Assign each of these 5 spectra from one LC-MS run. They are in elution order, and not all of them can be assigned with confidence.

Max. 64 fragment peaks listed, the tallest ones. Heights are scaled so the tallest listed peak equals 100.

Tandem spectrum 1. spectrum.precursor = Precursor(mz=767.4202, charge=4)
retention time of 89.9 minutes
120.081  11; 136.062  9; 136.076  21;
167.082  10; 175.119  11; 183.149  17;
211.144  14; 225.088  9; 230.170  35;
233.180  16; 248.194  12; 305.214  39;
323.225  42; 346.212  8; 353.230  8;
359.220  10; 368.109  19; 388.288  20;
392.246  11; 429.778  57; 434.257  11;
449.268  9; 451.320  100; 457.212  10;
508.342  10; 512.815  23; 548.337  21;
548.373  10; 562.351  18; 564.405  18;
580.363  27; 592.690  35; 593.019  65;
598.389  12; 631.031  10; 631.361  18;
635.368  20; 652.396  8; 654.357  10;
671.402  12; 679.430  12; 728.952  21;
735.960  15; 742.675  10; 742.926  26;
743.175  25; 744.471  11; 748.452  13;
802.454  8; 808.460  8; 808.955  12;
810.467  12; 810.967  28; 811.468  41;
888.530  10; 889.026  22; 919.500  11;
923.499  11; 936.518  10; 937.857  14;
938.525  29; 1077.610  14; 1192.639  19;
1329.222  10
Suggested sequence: (tmtpro)-SGVSITIDDPVRTAQVPS(ph)PPRGK(tmtpro) isolated at M+1
Estimated confidence: very likely
Annotation:
120.081  11 <?>; 136.062  9 <?>; 136.076  21 <?>;
167.082  10 <?>; 175.119  11 <?>; 183.149  17 <?>;
211.144  14 <?>; 225.088  9 <?>; 230.170  35 <?>;
233.180  16 <?>; 248.194  12 <?>; 305.214  39 <tag ion>;
323.225  42 <?>; 346.212  8 <?>; 353.230  8 <int(PVR)>;
359.220  10 <?>; 368.109  19 <?>; 388.288  20 <?>;
392.246  11 <b(1)>; 429.778  57 <y(5)^2+>; 434.257  11 <?>;
449.268  9 <b(2)>; 451.320  100 <y(1)>; 457.212  10 <?>;
508.342  10 <y(2)>; 512.815  23 <y(7)-98^2+>; 548.337  21 <b(3)>;
548.373  10 <?>; 562.351  18 <y(8)-98^2+>; 564.405  18 <?>;
580.363  27 <?>; 592.690  35 <?>; 593.019  65 <?>;
598.389  12 <?>; 631.031  10 <?>; 631.361  18 <?>;
635.368  20 <b(4)>; 652.396  8 <?>; 654.357  10 <?>;
671.402  12 <?>; 679.430  12 <?>; 728.952  21 <?>;
735.960  15 <?>; 742.675  10 <precursor-98^4+>; 742.926  26 <precursor-98^4+ isotope>;
743.175  25 <precursor-98^4+ 2nd isotope>; 744.471  11 <y(4)-17>; 748.452  13 <b(5)>;
802.454  8 <?>; 808.460  8 <?>; 808.955  12 <?>;
810.467  12 <?>; 810.967  28 <?>; 811.468  41 <?>;
888.530  10 <y(14)-98^2+>; 889.026  22 <y(14)-98^2+ isotope>; 919.500  11 <?>;
923.499  11 <?>; 936.518  10 <?>; 937.857  14 <?>;
938.525  29 <?>; 1077.610  14 <b(8)>; 1192.639  19 <b(9)>;
1329.222  10 <?>

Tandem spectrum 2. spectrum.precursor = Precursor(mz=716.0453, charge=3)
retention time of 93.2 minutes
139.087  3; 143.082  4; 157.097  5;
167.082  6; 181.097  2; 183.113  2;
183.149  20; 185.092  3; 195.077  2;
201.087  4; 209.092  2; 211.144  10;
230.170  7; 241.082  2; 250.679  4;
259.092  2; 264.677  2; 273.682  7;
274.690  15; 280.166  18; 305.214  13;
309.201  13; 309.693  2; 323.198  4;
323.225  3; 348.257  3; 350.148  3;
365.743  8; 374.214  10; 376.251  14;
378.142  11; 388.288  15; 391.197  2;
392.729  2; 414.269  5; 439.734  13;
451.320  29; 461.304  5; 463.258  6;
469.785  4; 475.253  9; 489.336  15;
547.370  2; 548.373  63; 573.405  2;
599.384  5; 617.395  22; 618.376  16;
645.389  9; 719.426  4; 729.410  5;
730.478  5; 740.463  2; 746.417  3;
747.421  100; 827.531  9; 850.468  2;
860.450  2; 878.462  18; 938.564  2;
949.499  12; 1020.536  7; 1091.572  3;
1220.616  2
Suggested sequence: (tmtpro)-ALEEMAAAEPLS(ph)PK(tmtpro) isolated at M+1
Estimated confidence: near certain
Annotation:
139.087  3 <?>; 143.082  4 <int(AA)>; 157.097  5 <?>;
167.082  6 <?>; 181.097  2 <?>; 183.113  2 <?>;
183.149  20 <int(PL-28)>; 185.092  3 <?>; 195.077  2 <?>;
201.087  4 <int(AE)>; 209.092  2 <?>; 211.144  10 <int(PL)>;
230.170  7 <?>; 241.082  2 <int(EE-18)>; 250.679  4 <?>;
259.092  2 <int(EE)>; 264.677  2 <?>; 273.682  7 <?>;
274.690  15 <y(2)^2+>; 280.166  18 <?>; 305.214  13 <tag ion>;
309.201  13 <y(3)-98^2+>; 309.693  2 <?>; 323.198  4 <?>;
323.225  3 <?>; 348.257  3 <a(1)>; 350.148  3 <?>;
365.743  8 <y(4)-98^2+>; 374.214  10 <?>; 376.251  14 <b(1)>;
378.142  11 <int(PLS(ph))>; 388.288  15 <?>; 391.197  2 <?>;
392.729  2 <?>; 414.269  5 <y(5)-98^2+>; 439.734  13 <?>;
451.320  29 <y(1)>; 461.304  5 <?>; 463.258  6 <y(5)^2+>;
469.785  4 <?>; 475.253  9 <?>; 489.336  15 <b(2)>;
547.370  2 <?>; 548.373  63 <y(2)>; 573.405  2 <?>;
599.384  5 <?>; 617.395  22 <y(3)-98>; 618.376  16 <b(3)>;
645.389  9 <?>; 719.426  4 <a(4)>; 729.410  5 <b(4)-18>;
730.478  5 <y(4)-98>; 740.463  2 <?>; 746.417  3 <?>;
747.421  100 <b(4)>; 827.531  9 <y(5)-98>; 850.468  2 <a(5)>;
860.450  2 <b(5)-18>; 878.462  18 <b(5)>; 938.564  2 <?>;
949.499  12 <b(6)>; 1020.536  7 <b(7)>; 1091.572  3 <b(8)>;
1220.616  2 <b(9)>

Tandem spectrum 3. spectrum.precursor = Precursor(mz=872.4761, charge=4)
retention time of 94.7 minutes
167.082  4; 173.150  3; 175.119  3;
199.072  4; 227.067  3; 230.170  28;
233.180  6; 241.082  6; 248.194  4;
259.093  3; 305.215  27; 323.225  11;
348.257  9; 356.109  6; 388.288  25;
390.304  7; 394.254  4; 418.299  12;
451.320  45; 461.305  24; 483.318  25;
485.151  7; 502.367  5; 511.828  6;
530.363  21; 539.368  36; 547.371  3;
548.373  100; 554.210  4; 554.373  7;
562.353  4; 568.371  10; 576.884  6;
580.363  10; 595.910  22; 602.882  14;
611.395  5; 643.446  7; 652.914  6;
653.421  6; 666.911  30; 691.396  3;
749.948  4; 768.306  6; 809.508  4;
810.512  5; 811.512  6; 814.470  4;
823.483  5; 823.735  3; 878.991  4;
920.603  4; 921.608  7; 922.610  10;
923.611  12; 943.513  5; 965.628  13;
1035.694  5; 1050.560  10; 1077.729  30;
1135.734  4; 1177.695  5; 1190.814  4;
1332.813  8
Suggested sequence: (tmtpro)-LK(tmtpro)N(deam)GLS(ph)QPS(ph)EEEVDIPK(tmtpro)PK(tmtpro) isolated at M+1
Estimated confidence: likely
Annotation:
167.082  4 <?>; 173.150  3 <?>; 175.119  3 <?>;
199.072  4 <?>; 227.067  3 <?>; 230.170  28 <?>;
233.180  6 <?>; 241.082  6 <int(EE-18)>; 248.194  4 <?>;
259.093  3 <int(EE)>; 305.215  27 <tag ion>; 323.225  11 <?>;
348.257  9 <?>; 356.109  6 <?>; 388.288  25 <?>;
390.304  7 <a(1)>; 394.254  4 <?>; 418.299  12 <b(1)>;
451.320  45 <y(1)>; 461.305  24 <?>; 483.318  25 <b(3)^2+>;
485.151  7 <?>; 502.367  5 <?>; 511.828  6 <b(4)^2+>;
530.363  21 <y(2)-18>; 539.368  36 <y(4)^2+>; 547.371  3 <?>;
548.373  100 <y(2)>; 554.210  4 <?>; 554.373  7 <?>;
562.353  4 <?>; 568.371  10 <b(5)^2+>; 576.884  6 <?>;
580.363  10 <?>; 595.910  22 <y(5)^2+>; 602.882  14 <b(6)-98^2+>;
611.395  5 <?>; 643.446  7 <int(IPK(tmtpro))>; 652.914  6 <?>;
653.421  6 <y(6)^2+>; 666.911  30 <b(7)-98^2+>; 691.396  3 <?>;
749.948  4 <?>; 768.306  6 <?>; 809.508  4 <?>;
810.512  5 <?>; 811.512  6 <?>; 814.470  4 <?>;
823.483  5 <y(9)-17^2+>; 823.735  3 <?>; 878.991  4 <?>;
920.603  4 <?>; 921.608  7 <?>; 922.610  10 <?>;
923.611  12 <?>; 943.513  5 <?>; 965.628  13 <b(3)>;
1035.694  5 <?>; 1050.560  10 <?>; 1077.729  30 <y(4)>;
1135.734  4 <b(5)>; 1177.695  5 <?>; 1190.814  4 <y(5)>;
1332.813  8 <b(7)-98>

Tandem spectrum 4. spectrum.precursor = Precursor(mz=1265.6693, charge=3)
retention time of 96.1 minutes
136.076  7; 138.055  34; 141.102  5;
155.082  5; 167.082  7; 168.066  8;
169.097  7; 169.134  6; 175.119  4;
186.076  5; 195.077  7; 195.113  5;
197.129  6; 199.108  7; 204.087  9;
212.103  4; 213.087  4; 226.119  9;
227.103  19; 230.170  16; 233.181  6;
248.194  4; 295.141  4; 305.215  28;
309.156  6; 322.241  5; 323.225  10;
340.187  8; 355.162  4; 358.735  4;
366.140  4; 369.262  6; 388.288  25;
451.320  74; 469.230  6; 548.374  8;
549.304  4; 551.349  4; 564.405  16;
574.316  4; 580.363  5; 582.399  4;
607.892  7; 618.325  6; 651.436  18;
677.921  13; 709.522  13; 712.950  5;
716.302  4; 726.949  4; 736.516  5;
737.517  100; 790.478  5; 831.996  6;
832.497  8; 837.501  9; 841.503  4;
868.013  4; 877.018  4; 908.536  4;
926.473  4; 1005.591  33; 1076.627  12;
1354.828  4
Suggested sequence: (tmtpro)-K(tmtpro)PPS(ph)TLAS(ph)PQTAPEIETSIAPAGESIK(tmtpro) isolated at M+2
Estimated confidence: long shot
Also possible: (tmtpro)-K(tmtpro)PPST(ph)LAS(ph)PQTAPEIETSIAPAGESIK(tmtpro) isolated at M+2, long shot; (tmtpro)-K(tmtpro)PPS(ph)TLASPQTAPEIETS(ph)IAPAGESIK(tmtpro) isolated at M+2, long shot; (tmtpro)-K(tmtpro)PPS(ph)TLASPQTAPEIET(ph)SIAPAGESIK(tmtpro) isolated at M+2, long shot
Annotation (top candidate):
136.076  7 <?>; 138.055  34 <?>; 141.102  5 <int(AP-28)>;
155.082  5 <?>; 167.082  7 <?>; 168.066  8 <?>;
169.097  7 <int(AP)>; 169.134  6 <?>; 175.119  4 <?>;
186.076  5 <?>; 195.077  7 <?>; 195.113  5 <int(PP)>;
197.129  6 <?>; 199.108  7 <int(PE-28)>; 204.087  9 <?>;
212.103  4 <?>; 213.087  4 <?>; 226.119  9 <int(PQ)>;
227.103  19 <int(PE)>; 230.170  16 <?>; 233.181  6 <?>;
248.194  4 <?>; 295.141  4 <?>; 305.215  28 <tag ion>;
309.156  6 <?>; 322.241  5 <?>; 323.225  10 <?>;
340.187  8 <int(PEI)>; 355.162  4 <int(PAGE)>; 358.735  4 <?>;
366.140  4 <?>; 369.262  6 <b(1)^2+>; 388.288  25 <?>;
451.320  74 <y(1)>; 469.230  6 <int(PEIE)>; 548.374  8 <?>;
549.304  4 <?>; 551.349  4 <b(5)-98^2+>; 564.405  16 <y(2)>;
574.316  4 <?>; 580.363  5 <?>; 582.399  4 <?>;
607.892  7 <b(6)-98^2+>; 618.325  6 <?>; 651.436  18 <y(3)>;
677.921  13 <?>; 709.522  13 <a(1)>; 712.950  5 <?>;
716.302  4 <?>; 726.949  4 <?>; 736.516  5 <?>;
737.517  100 <b(1)>; 790.478  5 <?>; 831.996  6 <?>;
832.497  8 <?>; 837.501  9 <y(5)>; 841.503  4 <?>;
868.013  4 <?>; 877.018  4 <?>; 908.536  4 <y(6)>;
926.473  4 <?>; 1005.591  33 <y(7)>; 1076.627  12 <y(8)>;
1354.828  4 <?>

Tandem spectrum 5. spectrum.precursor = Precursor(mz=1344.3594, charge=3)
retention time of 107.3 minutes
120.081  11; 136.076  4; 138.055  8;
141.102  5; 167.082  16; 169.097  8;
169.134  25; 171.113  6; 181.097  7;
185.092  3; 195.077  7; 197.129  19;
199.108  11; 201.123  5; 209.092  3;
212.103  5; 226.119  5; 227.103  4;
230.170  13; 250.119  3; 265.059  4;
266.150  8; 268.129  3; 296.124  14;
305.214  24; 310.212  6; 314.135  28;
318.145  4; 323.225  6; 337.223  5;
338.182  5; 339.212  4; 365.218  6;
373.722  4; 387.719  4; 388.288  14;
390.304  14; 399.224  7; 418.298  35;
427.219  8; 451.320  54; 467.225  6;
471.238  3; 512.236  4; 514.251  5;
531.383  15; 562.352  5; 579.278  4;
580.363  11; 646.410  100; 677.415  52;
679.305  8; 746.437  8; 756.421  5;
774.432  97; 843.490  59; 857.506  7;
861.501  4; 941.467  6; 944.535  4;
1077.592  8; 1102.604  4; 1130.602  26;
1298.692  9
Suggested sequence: (tmtpro)-ILDPNSGEPAPVLSSPTPTDLSTFLSFPS(ph)PEK(tmtpro) isolated at M+2
Estimated confidence: very likely
Annotation:
120.081  11 <immonium F>; 136.076  4 <?>; 138.055  8 <?>;
141.102  5 <int(PA-28)>; 167.082  16 <int(SP-18)>; 169.097  8 <int(PA)>;
169.134  25 <int(PV-28)>; 171.113  6 <int(PT-28)>; 181.097  7 <int(PT-18)>;
185.092  3 <int(SP)>; 195.077  7 <?>; 197.129  19 <int(PV)>;
199.108  11 <int(PT)>; 201.123  5 <int(LS)>; 209.092  3 <int(EP-18)>;
212.103  5 <int(PN)>; 226.119  5 <?>; 227.103  4 <int(EP)>;
230.170  13 <?>; 250.119  3 <?>; 265.059  4 <int(PS(ph))>;
266.150  8 <int(PAP)>; 268.129  3 <?>; 296.124  14 <int(PTD-18)>;
305.214  24 <tag ion>; 310.212  6 <int(PVL)>; 314.135  28 <int(PTD)>;
318.145  4 <?>; 323.225  6 <?>; 337.223  5 <?>;
338.182  5 <?>; 339.212  4 <y(3)^2+>; 365.218  6 <int(PAPV)>;
373.722  4 <y(4)-98^2+>; 387.719  4 <?>; 388.288  14 <?>;
390.304  14 <a(1)>; 399.224  7 <?>; 418.298  35 <b(1)>;
427.219  8 <int(PTDL)>; 451.320  54 <y(1)>; 467.225  6 <?>;
471.238  3 <y(5)^2+>; 512.236  4 <int(PTPTD)>; 514.251  5 <int(PTDLS)>;
531.383  15 <b(2)>; 562.352  5 <y(2)-18>; 579.278  4 <y(7)-18^2+>;
580.363  11 <y(2)>; 646.410  100 <b(3)>; 677.415  52 <y(3)>;
679.305  8 <?>; 746.437  8 <y(4)-98>; 756.421  5 <?>;
774.432  97 <?>; 843.490  59 <y(5)-98>; 857.506  7 <b(5)>;
861.501  4 <?>; 941.467  6 <y(5)>; 944.535  4 <b(6)>;
1077.592  8 <y(7)-98>; 1102.604  4 <a(8)>; 1130.602  26 <b(8)>;
1298.692  9 <b(10)>

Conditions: This sample is of Mus musculus origin. Cells were lysed, digested, desalted and labelled with TMT16, then pooled. The pool was separated by high-pH HPLC into 40 fractions concatenated to 20. Phosphopeptides were enriched with TiO2 and analysed on a Q Exactive HF. Recorded for this sample: run type: fraction series; material: leukemia cells from xenograft; health: CRLF2-rearranged Ph-like B-cell acute lymphoblastic leukemia; treatment: ruxolitinib in vivo; extract: TiO2 phosphopeptide enrichment; mixed channels: ruxolitinib 0, 3, 7, 28, 56 days in two xenograft models; fraction: 18. The proteins were cleaved with trypsin. The peptide ions were fragmented by HCD; the mass spectrometer was Q Exactive HF.